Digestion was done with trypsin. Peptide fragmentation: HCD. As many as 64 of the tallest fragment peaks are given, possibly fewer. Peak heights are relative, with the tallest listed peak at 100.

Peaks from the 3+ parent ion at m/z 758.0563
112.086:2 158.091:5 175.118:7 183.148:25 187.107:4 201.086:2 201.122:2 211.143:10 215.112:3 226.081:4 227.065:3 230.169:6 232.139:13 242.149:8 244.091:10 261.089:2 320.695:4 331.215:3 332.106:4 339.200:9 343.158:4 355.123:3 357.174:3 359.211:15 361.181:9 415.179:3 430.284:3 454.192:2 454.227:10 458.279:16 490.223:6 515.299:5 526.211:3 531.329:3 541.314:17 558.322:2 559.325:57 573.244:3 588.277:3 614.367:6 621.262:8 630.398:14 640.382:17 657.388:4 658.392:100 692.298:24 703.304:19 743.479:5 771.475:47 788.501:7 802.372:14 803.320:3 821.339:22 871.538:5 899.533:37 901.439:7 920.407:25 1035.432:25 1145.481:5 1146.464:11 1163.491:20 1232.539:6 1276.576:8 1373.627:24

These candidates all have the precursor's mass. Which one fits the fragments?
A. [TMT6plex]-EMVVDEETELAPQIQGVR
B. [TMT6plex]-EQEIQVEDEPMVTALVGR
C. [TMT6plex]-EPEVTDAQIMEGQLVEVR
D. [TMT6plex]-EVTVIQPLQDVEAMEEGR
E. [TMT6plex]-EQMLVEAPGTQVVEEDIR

D. The b and y ions that match come to 3 for A, 4 for B, 2 for C, 18 for D and 2 for E.

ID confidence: very strong
Labelled peaks:
mz,ion
175.118,y(1)+
232.139,y(2)+
361.181,y(3)+
490.223,y(4)+
621.262,y(5)+
692.298,y(6)+
821.339,y(7)+
920.407,y(8)+
1035.432,y(9)+
1163.491,y(10)+
1276.576,y(11)+
1373.627,y(12)+
359.211,b(1)+
458.279,b(2)+
559.325,b(3)+
658.392,b(4)+
771.475,b(5)+
899.533,b(6)+
158.091,y(1)-NH3+
215.112,y(2)-NH3+
1145.481,y(10)-H2O+
1146.464,y(10)-NH3+
573.244,y(10)-H2O++
541.314,b(3)-H2O+
640.382,b(4)-H2O+
331.215,a(1)+
430.284,a(2)+
531.329,a(3)+
630.398,a(4)+
743.479,a(5)+
871.538,a(6)+
183.148,internal-PL-CO
201.086,internal-EA
201.122,internal-VT
211.143,internal-PL
242.149,internal-IQ
244.091,internal-QD
261.089,internal-ME
339.200,internal-IQP
343.158,internal-QDV
357.174,internal-LQD
415.179,internal-DVEA
454.227,internal-PLQD
112.086,immonium R-NH3
230.169,intact tag